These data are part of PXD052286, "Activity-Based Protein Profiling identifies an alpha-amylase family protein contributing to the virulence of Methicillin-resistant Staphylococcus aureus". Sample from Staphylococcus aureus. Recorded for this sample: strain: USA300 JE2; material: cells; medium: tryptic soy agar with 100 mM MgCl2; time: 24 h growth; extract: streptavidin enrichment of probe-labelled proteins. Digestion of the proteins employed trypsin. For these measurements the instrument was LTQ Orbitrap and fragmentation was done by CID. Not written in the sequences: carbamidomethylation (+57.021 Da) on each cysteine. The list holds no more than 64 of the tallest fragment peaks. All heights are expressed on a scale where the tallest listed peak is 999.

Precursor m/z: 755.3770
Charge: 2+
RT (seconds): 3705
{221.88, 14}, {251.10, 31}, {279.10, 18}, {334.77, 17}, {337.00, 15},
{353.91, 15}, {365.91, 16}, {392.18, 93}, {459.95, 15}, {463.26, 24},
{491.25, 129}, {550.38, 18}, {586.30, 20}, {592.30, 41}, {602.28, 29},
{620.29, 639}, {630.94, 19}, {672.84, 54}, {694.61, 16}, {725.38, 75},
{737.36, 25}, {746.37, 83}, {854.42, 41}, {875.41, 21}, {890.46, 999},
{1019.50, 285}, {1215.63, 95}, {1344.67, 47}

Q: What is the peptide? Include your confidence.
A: {"DYLVEPGTNLLEF": 0.99}

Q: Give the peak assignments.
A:
ion	m/z
y8	890.46
y9	1019.50
b2	279.10
b3	392.18
b4	491.25
b5	620.29
b8	875.41
b11	1215.63
b12	1344.67
b5-H2O	602.28
a2	251.10
a4	463.26
a5	592.30
precursor-H2O²⁺	746.37